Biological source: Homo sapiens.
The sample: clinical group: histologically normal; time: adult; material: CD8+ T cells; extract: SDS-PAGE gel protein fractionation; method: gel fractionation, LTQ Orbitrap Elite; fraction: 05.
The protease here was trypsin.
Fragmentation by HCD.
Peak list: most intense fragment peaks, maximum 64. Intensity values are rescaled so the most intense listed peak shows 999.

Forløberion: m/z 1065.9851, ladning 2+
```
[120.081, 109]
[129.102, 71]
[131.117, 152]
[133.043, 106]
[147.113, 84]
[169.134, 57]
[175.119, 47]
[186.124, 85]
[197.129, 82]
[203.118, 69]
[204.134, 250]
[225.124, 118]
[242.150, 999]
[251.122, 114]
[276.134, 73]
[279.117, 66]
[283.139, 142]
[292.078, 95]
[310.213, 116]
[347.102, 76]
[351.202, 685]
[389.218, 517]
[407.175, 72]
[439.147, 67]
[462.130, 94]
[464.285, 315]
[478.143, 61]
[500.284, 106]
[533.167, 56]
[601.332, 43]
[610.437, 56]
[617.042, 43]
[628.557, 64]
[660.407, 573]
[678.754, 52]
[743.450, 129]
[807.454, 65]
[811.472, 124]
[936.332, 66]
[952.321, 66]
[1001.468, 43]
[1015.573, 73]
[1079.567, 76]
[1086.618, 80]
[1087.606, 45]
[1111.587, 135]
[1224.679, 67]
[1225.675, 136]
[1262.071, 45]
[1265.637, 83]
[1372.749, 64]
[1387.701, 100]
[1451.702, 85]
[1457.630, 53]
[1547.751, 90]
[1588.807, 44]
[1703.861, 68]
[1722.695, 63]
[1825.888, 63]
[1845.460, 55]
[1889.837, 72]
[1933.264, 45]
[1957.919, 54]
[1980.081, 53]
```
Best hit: IQFMC(cam)GEDASNAM(ox)PVIFGK
Match probability: 99%
Modifications: carbamidomethylation on C5 and oxidation on M13
Chemical formula: C92H143N23O29S3
Calculated monoisotopic mass: 2129.9584 Da
Precursor mass error: -1.3 ppm
Explained intensity: 69%
Bond coverage: 11 of 18
Organism: Homo sapiens
Neutral mass: 2129.956 Da
Order not fixed by the main ion series: I1-Q2, M4-C5, G6-E7, D8-A9, S10-A12, P14-V15
Peak assignments: y1 at 147.113, y2 at 204.134, y3 at 351.202, y4 at 464.285, y6 at 660.407, y7 at 807.454, y10 at 1079.567, y12 at 1265.637, y14 at 1451.702, y17 at 1889.837, b2 at 242.150, b3 at 389.218, y1-H2O at 129.102, y2-H2O at 186.124, y7-CH4SO at 743.450, b2-NH3 at 225.124, int. PV-CO at 169.134, int. PV at 197.129, int. FM-CO at 251.122, int. QF at 276.134, int. FM at 279.117, int. MC(cam) at 292.078, int. PVI at 310.213, int. C(cam)GE at 347.102, int. QFM at 407.175, int. FMC(cam) at 439.147, int. C(cam)GED at 462.130, int. MC(cam)GE at 478.143, imm. F at 120.081, imm. C(cam) at 133.043